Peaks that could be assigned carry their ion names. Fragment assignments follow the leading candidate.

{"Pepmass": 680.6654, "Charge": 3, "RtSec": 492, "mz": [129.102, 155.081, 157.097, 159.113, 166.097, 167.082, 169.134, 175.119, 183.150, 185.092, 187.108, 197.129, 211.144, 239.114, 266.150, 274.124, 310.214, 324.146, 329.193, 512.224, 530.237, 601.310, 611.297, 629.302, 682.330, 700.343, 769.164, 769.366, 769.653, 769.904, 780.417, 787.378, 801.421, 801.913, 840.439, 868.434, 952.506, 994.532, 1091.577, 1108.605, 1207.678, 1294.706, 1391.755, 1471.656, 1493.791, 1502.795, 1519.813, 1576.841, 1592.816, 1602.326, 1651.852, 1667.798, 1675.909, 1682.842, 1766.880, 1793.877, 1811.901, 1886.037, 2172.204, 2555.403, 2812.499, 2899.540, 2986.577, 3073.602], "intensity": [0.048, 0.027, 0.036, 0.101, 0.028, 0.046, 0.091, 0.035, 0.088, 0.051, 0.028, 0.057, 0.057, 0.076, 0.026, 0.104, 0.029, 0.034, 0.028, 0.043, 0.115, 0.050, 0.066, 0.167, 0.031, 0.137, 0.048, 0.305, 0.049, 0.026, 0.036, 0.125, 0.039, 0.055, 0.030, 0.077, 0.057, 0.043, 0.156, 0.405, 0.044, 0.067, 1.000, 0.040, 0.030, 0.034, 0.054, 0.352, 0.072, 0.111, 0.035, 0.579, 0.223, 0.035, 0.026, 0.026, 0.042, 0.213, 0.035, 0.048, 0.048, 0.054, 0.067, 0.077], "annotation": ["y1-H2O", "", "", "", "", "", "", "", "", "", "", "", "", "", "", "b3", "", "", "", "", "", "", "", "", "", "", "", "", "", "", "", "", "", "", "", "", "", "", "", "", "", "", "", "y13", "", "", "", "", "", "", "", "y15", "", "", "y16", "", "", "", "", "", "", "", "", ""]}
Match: CGLVPVLAENYKTEGESCK
How sure: 0.60
Other contenders: something unlisted [0.40]

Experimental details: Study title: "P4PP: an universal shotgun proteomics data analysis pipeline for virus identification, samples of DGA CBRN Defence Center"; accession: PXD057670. Sample details: strain: Vero; material: cell culture supernatant; extract: SP3 bead-based trypsin digest. The protease here was trypsin. MS used: Q Exactive.